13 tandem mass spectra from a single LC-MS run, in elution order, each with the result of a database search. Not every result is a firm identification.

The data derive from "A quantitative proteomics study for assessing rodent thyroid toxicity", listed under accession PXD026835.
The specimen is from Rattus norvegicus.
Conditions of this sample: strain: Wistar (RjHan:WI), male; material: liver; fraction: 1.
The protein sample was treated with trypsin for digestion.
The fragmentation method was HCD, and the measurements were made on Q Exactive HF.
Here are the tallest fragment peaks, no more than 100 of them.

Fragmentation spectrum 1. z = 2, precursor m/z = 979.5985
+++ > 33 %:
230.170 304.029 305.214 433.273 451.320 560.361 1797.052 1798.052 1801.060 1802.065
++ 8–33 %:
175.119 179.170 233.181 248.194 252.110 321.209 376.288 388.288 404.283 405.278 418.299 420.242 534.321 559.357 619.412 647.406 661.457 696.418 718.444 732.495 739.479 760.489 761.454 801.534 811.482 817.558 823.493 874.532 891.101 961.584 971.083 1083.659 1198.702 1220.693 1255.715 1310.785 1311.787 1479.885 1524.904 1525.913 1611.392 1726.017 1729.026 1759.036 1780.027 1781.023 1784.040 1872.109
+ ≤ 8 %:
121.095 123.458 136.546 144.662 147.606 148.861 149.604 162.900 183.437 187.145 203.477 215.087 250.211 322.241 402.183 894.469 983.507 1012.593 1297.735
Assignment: [+304.2071]-QTLLNHERPIK[+304.2071] at M+1
Chance of being right: 0.99
Peak annotations: {"b1": 433.273, "cleaved tag": 305.214, "y1": 451.320, "b3": 647.406, "b2": 534.321, "y4": 817.558, "y3": 661.457, "b5": 874.532, "a1": 405.278, "y8 isotope": 1311.787, "b4": 760.489, "y6": 1083.659, "a3": 619.412, "a4": 732.495, "y8": 1310.785}

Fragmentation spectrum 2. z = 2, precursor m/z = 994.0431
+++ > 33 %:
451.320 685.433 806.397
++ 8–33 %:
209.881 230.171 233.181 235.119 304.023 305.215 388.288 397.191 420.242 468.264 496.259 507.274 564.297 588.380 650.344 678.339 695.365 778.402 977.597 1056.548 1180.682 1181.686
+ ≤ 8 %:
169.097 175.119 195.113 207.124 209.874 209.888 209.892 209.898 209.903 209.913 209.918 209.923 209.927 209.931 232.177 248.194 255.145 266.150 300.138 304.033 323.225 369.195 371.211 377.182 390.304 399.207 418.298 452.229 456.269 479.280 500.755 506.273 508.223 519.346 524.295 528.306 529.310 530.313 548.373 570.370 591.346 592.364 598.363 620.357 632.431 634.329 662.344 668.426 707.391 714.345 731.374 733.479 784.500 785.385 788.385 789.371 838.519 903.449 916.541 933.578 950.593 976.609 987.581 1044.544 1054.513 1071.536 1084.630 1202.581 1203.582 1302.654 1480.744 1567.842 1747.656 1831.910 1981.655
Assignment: [+304.2071]-DSGNQPPAMVPHK[+304.2071] at M+1
Chance of being right: 0.99
Peak annotations: {"y3": 685.433, "y1": 451.320, "b5": 806.397, "b4": 678.339, "y2": 588.380, "b1": 420.242, "a5": 778.402, "cleaved tag": 305.215, "int. PPAM": 397.191, "b2": 507.274, "int. PPAMV": 496.259, "y8 isotope": 1181.686, "int. PH": 235.119, "y8": 1180.682, "b3": 564.297, "a4": 650.344, "int. PPA": 266.150, "b8": 1071.536, "y4": 784.500, "b6": 903.449, "b9 isotope": 1203.582, "int. PAM": 300.138, "b5-H2O": 788.385, "int. PAMV": 399.207, "b9": 1202.581, "a2": 479.280, "b8-NH3": 1054.513, "b5-NH3": 789.371, "int. PA": 169.097, "int. PP": 195.113, "y2-H2O": 570.370, "int. PH-CO": 207.124}

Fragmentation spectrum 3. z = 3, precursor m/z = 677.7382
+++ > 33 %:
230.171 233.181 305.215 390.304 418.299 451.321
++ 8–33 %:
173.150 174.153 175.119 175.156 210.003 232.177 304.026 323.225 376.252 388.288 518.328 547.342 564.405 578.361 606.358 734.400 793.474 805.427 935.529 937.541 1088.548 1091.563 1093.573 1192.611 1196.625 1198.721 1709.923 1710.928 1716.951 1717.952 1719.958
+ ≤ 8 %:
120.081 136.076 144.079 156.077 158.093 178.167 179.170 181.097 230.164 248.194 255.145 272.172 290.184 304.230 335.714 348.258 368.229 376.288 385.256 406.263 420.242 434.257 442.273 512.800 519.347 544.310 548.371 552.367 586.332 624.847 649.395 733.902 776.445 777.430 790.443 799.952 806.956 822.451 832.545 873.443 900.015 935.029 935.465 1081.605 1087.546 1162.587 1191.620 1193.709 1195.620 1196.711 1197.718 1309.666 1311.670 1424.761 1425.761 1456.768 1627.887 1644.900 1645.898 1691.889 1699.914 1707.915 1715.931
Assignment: [+304.2071]-IEEEK[+304.2071]DNLK[+304.2071] at M+1
Chance of being right: 0.99
Peak annotations: {"cleaved tag": 305.215, "y1": 451.321, "b1": 418.299, "a1": 390.304, "b2": 547.342, "y2": 564.405, "b4": 805.427, "y4": 793.474, "b7^2 isotope": 734.400, "a4": 777.430, "b7^2": 733.902, "y4-NH3": 776.445, "a2": 519.347, "b8^2": 790.443, "y8^2": 806.956}

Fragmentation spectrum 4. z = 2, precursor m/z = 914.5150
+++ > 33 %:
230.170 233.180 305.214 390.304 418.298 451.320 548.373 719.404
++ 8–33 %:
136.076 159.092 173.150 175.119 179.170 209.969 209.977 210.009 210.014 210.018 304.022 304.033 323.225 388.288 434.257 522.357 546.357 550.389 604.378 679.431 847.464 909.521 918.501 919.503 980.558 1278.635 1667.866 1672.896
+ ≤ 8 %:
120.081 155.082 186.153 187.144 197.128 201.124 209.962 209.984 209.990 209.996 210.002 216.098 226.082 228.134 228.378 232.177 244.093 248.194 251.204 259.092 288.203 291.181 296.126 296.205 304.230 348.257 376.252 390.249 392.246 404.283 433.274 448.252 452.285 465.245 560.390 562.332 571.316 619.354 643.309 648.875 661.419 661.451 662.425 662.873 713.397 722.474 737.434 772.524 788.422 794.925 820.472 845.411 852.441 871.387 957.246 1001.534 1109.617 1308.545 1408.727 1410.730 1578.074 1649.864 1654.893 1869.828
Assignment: [+304.2071]-LWDQATEEVK[+304.2071] at M+1
Chance of being right: 0.99
Peak annotations: {"b1": 418.298, "y1": 451.320, "cleaved tag": 305.214, "a1": 390.304, "b3": 719.404, "y2": 550.389, "b4": 847.464, "y3": 679.431, "b2": 604.378, "imm(W)": 159.092, "y5": 909.521, "b5 isotope": 919.503, "b5": 918.501, "y6": 980.558, "y3-H2O isotope": 662.425, "y3-H2O": 661.419, "b6-H2O": 1001.534}

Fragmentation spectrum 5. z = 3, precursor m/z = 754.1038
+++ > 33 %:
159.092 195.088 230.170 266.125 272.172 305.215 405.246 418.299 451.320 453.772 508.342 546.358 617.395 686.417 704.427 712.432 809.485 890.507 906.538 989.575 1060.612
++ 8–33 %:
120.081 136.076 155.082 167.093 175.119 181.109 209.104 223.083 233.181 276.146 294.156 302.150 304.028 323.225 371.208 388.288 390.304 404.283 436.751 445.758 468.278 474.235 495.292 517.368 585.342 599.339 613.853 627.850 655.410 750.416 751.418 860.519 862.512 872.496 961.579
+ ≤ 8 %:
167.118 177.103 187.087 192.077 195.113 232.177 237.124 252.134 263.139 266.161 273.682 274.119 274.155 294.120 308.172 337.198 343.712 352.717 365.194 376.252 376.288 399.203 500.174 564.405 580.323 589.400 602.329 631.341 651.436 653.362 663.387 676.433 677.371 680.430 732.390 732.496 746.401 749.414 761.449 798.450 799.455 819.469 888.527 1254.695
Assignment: [+304.2071]-LQASWVAHGVPPGFGK[+304.2071] at M+1
Chance of being right: 0.99
Peak annotations: {"b4": 704.427, "y6": 906.538, "y5": 809.485, "imm(W)": 159.092, "y2": 508.342, "b7": 1060.612, "b5": 890.507, "y1": 451.320, "b1": 418.299, "y4": 712.432, "y6^2": 453.772, "b6": 989.575, "b3": 617.395, "b4-H2O": 686.417, "int. HG": 195.088, "cleaved tag": 305.215, "b2": 546.358, "y5^2": 405.246, "int. AHG": 266.125, "b9^2": 627.850, "b5-H2O": 872.496, "a5": 862.512, "y3": 655.410, "int. PG": 155.082, "imm(F)": 120.081, "a1": 390.304, "int. AH": 209.104, "int. AH-CO": 181.109, "b8^2": 599.339, "int. HG-CO": 167.093, "int. HGV": 294.156, "a6": 961.579, "int. PGF": 302.150, "a4": 676.433, "b9": 1254.695, "int. PPGF": 399.203, "a3": 589.400, "int. PPG": 252.134, "int. VAHG": 365.194, "int. PP": 195.113, "int. SW": 274.119, "int. PP-CO": 167.118, "int. VAH": 308.172}

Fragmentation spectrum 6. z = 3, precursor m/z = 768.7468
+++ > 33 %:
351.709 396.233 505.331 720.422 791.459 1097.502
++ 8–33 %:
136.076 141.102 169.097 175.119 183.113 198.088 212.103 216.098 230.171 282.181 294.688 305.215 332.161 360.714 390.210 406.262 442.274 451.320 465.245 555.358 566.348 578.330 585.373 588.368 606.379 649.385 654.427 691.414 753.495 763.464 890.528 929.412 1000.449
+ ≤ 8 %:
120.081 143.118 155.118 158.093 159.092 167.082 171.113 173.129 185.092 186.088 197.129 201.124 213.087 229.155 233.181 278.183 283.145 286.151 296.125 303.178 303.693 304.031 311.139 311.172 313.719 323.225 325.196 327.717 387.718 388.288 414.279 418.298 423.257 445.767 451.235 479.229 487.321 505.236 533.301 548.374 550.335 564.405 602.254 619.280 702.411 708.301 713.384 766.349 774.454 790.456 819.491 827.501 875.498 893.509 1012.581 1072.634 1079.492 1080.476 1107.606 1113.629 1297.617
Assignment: [+304.2071]-C[+57.0215]LLTTVDPDTGIM[+15.9949]DK[+304.2071] at M+1
Chance of being right: 0.80
Other contenders: another sequence or form (confidence 0.20)
Peak annotations: {"y1": 451.320, "b2": 578.330, "b1": 465.245, "y3-CH4SO": 649.385, "cleaved tag": 305.215, "y2": 566.348, "b3": 691.414, "b5-H2O": 875.498, "b7": 1107.606, "y3": 713.384, "y5-CH4SO": 819.491, "b4-H2O": 774.454, "a2": 550.335, "b5": 893.509}

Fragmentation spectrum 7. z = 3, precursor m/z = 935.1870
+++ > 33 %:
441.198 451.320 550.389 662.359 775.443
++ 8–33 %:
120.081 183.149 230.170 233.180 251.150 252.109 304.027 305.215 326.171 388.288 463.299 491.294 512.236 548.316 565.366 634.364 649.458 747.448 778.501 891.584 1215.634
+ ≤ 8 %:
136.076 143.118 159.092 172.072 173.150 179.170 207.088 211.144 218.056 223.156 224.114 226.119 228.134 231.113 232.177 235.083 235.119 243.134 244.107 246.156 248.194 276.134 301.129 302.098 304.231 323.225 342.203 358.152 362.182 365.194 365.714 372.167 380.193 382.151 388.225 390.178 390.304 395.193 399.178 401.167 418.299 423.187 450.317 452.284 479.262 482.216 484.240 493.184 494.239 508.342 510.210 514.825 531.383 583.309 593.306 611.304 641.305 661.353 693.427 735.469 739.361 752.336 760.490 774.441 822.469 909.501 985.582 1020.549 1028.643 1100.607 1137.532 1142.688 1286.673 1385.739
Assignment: [+304.2071]-WGNIPLDDAVQFNHLEVVK[+304.2071] at M+1
Chance of being right: 0.99
Peak annotations: {"b4": 775.443, "b3": 662.359, "y1": 451.320, "int. PLDD": 441.198, "y2": 550.389, "a4": 747.448, "y4": 778.501, "cleaved tag": 305.215, "b1": 491.294, "y3": 649.458, "int. PLDDA": 512.236, "a1": 463.299, "int. PLD": 326.171, "y5": 891.584, "imm(F)": 120.081, "int. NH": 252.109, "int. HL": 251.150, "a3": 634.364, "int. IP-CO": 183.149, "b2": 548.316, "b8": 1215.634, "int. HL-CO": 223.156, "y4-H2O": 760.490, "b9": 1286.673, "int. HLE-H2O": 362.182, "int. IP": 211.144, "imm(W)": 159.092, "int. FNH": 399.178, "int. DDA": 302.098, "int. PLDDAV": 611.304, "b7": 1100.607, "y6": 1028.643, "int. NI": 228.134, "int. HLE": 380.193, "int. NHL": 365.194, "int. HLEV": 479.262, "b10": 1385.739, "int. NH-CO": 224.114, "b6": 985.582, "int. LE": 243.134, "int. NHLE": 494.239, "int. DDAV": 401.167, "int. QFN": 390.178, "y7": 1142.688, "int. QF": 276.134, "y6^2": 514.825, "int. GN": 172.072, "int. LEV": 342.203}

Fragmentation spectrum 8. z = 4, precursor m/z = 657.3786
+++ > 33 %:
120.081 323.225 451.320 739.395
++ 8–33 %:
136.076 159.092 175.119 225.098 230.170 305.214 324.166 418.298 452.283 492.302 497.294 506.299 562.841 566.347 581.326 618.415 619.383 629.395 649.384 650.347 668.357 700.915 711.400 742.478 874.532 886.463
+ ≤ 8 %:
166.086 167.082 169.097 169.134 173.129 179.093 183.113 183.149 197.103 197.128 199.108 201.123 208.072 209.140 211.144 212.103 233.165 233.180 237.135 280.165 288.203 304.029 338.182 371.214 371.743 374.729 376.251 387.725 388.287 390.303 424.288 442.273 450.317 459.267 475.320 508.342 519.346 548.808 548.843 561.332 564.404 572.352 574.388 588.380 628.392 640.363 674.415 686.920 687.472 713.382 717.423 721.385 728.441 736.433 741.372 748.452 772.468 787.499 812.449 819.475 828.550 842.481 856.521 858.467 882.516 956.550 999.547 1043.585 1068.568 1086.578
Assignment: [+304.2071]-AQGLISHIIYAQTLVM[+15.9949]DK[+304.2071] at M+1
Chance of being right: 0.98
Peak annotations: {"y1": 451.320, "b7^2": 506.299, "b8^2": 562.841, "b9^2": 619.383, "b7-H2O^2": 497.294, "y2": 566.347, "cleaved tag": 305.214, "b6": 874.532, "y3-CH4SO": 649.384, "imm(Y)": 136.076, "b10^2": 700.915, "b4": 674.415, "b5": 787.499, "y3": 713.382, "int. ISH": 338.182, "b6-H2O": 856.521, "b3": 561.332, "y4-CH4SO": 748.452, "b1": 376.251, "b11^2": 736.433, "y4": 812.449}

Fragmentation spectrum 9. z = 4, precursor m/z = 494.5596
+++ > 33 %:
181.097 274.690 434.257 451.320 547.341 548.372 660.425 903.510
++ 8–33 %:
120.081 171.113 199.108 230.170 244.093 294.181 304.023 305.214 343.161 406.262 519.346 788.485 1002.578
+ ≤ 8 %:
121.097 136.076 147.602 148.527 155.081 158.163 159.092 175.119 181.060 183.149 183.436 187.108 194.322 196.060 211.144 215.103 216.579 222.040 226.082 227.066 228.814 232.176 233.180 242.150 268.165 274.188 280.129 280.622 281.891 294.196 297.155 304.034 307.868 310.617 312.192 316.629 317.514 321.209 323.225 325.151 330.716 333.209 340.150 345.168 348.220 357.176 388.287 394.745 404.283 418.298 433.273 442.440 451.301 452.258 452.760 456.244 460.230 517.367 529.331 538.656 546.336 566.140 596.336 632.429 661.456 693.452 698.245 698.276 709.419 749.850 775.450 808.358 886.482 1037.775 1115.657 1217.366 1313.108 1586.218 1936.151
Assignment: [+304.2071]-EILQDVLPTLPK[+304.2071] at M+1
Chance of being right: 0.99
Peak annotations: {"b2": 547.341, "y2": 548.372, "b1": 434.257, "y1": 451.320, "y2^2": 274.690, "b5": 903.510, "b3": 660.425, "int. PT-H2O": 181.097, "int. QD": 244.093, "cleaved tag": 305.214, "a2": 519.346, "int. PT-CO": 171.113, "int. PT": 199.108, "a1": 406.262, "b6": 1002.578, "int. LPT-H2O": 294.181, "b4": 788.485, "int. QDV": 343.161, "int. DV-CO": 187.108, "int. LQD": 357.176, "int. DV": 215.103, "a3": 632.429, "b7": 1115.657, "y3": 661.456, "int. LQ": 242.150, "int. LP-CO": 183.149, "b5-NH3": 886.482, "int. LP": 211.144, "int. LQDV": 456.244, "int. LPT": 312.192, "b2-H2O": 529.331}

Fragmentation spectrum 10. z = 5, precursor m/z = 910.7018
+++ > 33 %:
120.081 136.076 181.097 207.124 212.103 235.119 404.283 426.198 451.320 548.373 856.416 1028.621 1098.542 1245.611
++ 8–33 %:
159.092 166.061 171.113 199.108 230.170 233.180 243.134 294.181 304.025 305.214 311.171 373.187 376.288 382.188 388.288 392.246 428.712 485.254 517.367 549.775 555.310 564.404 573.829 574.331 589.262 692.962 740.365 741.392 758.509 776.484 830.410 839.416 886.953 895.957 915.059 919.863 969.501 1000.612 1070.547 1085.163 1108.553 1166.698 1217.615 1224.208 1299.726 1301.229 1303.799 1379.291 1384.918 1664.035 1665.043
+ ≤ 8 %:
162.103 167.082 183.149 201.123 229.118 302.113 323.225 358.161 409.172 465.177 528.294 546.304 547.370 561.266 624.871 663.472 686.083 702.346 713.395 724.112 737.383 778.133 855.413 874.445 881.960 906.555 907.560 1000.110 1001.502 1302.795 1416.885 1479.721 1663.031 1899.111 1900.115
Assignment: [+304.2071]-SYWDLEFPHPTLPNVDYIGGLQC[+57.0215]RPPK[+304.2071]PLPK[+304.2071] at M+2
Chance of being right: 0.99
Peak annotations: {"b4": 856.416, "int. PH": 235.119, "b6": 1098.542, "y2": 548.373, "imm(F)": 120.081, "int. PH-CO": 207.124, "y13^2": 1028.621, "b7": 1245.611, "y1": 451.320, "imm(Y)": 136.076, "int. PN": 212.103, "int. PT-H2O": 181.097, "int. PNVD": 426.198, "b5": 969.501, "b2": 555.310, "cleaved tag": 305.214, "y4": 758.509, "int. PT": 199.108, "b1": 392.246, "imm(W)": 159.092, "int. PNV": 311.171, "b9^2": 740.365, "b12^2": 895.957, "y12^2 isotope": 1000.612, "y14^2": 1085.163, "b3": 741.392, "b16^2": 1108.553, "y7^2": 692.962, "b11-H2O^2": 830.410, "b12-H2O^2": 886.953, "int. PNVDY": 589.262, "y19^3": 919.863, "y15^2": 1166.698, "int. IG": 171.113, "b11^2": 839.416, "y19^2": 1379.291, "y10^2": 915.059, "y16^2": 1224.208, "a7": 1217.615, "int. FPH": 382.188, "a6": 1070.547, "int. LE": 243.134, "y7": 1384.918, "b14^2": 1001.502, "y13^3": 686.083, "b9": 1479.721, "y12^2": 1000.110, "int. PHPTL": 546.304, "int. DL-CO": 201.123, "int. WD": 302.113, "int. PNVDYI": 702.346, "int. DL": 229.118, "y15^3": 778.133, "a3": 713.395, "int. DLE": 358.161, "int. YWD": 465.177}

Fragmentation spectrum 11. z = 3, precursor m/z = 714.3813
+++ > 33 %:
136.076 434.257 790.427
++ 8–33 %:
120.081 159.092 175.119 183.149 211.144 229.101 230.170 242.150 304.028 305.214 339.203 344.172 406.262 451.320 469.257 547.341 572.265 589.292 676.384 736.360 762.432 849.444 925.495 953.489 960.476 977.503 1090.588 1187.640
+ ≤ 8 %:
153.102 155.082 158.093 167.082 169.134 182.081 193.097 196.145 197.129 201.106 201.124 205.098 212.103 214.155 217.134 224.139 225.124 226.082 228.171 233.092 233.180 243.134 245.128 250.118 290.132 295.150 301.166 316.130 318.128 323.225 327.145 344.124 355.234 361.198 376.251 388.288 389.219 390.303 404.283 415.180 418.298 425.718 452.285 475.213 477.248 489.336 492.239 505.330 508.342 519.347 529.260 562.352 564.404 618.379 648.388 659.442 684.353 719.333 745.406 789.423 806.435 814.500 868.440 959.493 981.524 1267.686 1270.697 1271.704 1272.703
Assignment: [+304.2071]-EIENYPLQLFPMWR at M+1
Chance of being right: 0.99
Peak annotations: {"imm(Y)": 136.076, "b4": 790.427, "b1": 434.257, "y4": 589.292, "int. PL-CO": 183.149, "b3": 676.384, "b2": 547.341, "imm(F)": 120.081, "y1": 175.119, "int. PLQ": 339.203, "y5": 736.360, "y6": 849.444, "int. PL": 211.144, "b5": 953.489, "cleaved tag": 305.214, "imm(W)": 159.092, "y4-NH3": 572.265, "y7": 977.503, "y9": 1187.640, "y2-NH3": 344.172, "a4": 762.432, "a5": 925.495, "int. PM": 229.101, "a1": 406.262, "int. LQ": 242.150, "y8": 1090.588, "y7-NH3": 960.476, "y2": 361.198, "a3": 648.388, "a2": 519.347, "int. PM-CO": 201.106, "y1-NH3": 158.093, "int. FP": 245.128, "y5-NH3": 719.333, "int. PLQL": 452.285, "int. PMW": 415.180, "y3": 492.239, "int. LQ-CO": 214.155, "y3-NH3": 475.213, "int. IE": 243.134, "int. MW-CO": 290.132, "int. MW": 318.128, "int. QLF": 389.219, "int. FP-CO": 217.134, "y4^2": 295.150, "int. IE-H2O": 225.124, "int. LQL": 355.234}

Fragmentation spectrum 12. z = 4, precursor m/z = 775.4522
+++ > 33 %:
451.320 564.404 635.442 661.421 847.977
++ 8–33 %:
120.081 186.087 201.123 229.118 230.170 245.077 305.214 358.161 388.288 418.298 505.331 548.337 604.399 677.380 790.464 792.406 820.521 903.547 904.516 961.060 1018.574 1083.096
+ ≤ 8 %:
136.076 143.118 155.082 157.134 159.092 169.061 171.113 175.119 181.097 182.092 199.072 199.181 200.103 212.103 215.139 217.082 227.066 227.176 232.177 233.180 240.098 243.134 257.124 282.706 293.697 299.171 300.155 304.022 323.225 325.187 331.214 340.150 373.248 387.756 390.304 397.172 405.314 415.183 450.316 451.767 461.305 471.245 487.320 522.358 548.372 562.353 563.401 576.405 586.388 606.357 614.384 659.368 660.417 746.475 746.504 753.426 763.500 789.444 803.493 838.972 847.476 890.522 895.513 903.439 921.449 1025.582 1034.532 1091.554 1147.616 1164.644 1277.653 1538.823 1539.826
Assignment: [+304.2071]-LSVGLEDEK[+304.2071]DLLEDLGQALK[+304.2071] at M+1
Chance of being right: 0.99
Peak annotations: {"y1": 451.320, "y2": 564.404, "b10^2": 847.977, "b4": 661.421, "y3": 635.442, "b1": 418.298, "b2": 505.331, "cleaved tag": 305.214, "b3": 604.399, "b11^2": 904.516, "int. DEK[+304.2071]D": 792.406, "int. K[+304.2071]D": 548.337, "b14^2": 1083.096, "y5": 820.521, "int. LED": 358.161, "b6": 903.547, "int. DL-CO": 201.123, "int. DEK[+304.2071]": 677.380, "int. GQ": 186.087, "b7": 1018.574, "b9^2": 790.464, "int. ED": 245.077, "int. DL": 229.118, "b12^2": 961.060, "int. LE": 243.134, "int. GQA": 257.124, "b10-H2O^2": 838.972, "a1": 390.304, "int. GL": 171.113, "int. GL-CO": 143.118, "b3-H2O": 586.388, "b8": 1147.616, "int. ED-H2O": 227.066, "b2-H2O": 487.320, "int. EK[+304.2071]": 562.353, "a3": 576.405, "y4": 763.500, "int. LED-H2O": 340.150, "int. QA": 200.103, "y4-NH3": 746.475, "int. LE-CO": 215.139, "int. DEK[+304.2071]-H2O": 659.368, "int. LL-CO": 199.181, "b13^2": 1025.582, "int. LGQ": 299.171, "y2^2": 282.706, "int. GLED": 415.183, "int. ED-CO": 217.082, "int. LL": 227.176, "b11-H2O^2": 895.513, "y5-NH3": 803.493, "int. GLE": 300.155, "int. DLLE": 471.245}

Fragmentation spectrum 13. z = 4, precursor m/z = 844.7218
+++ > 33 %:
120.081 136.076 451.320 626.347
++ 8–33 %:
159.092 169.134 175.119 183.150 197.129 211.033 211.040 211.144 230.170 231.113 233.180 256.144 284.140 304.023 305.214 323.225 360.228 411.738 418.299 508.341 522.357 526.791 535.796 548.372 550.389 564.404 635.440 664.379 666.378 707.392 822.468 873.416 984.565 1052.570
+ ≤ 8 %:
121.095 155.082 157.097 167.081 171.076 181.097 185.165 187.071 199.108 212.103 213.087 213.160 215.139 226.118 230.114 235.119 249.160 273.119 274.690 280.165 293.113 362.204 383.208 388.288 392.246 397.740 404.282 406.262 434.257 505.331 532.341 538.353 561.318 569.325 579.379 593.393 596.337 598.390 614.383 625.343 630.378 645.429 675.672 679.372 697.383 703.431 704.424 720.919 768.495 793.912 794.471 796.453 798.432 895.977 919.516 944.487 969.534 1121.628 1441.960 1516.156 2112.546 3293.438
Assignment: [+304.2071]-TYGPVFTLYLGSQPTVILHGYEAIK[+304.2071]
Chance of being right: 0.90
Peak annotations: {"y1": 451.320, "imm(F)": 120.081, "imm(Y)": 136.076, "b3": 626.347, "b5": 822.468, "cleaved tag": 305.214, "y2": 564.404, "y6": 984.565, "y3": 635.440, "b7-H2O": 1052.570, "a5": 794.471, "b1": 406.262, "b2": 569.325, "y7": 1121.628, "b6": 969.534, "y7^2": 561.318, "int. GSQ": 273.119}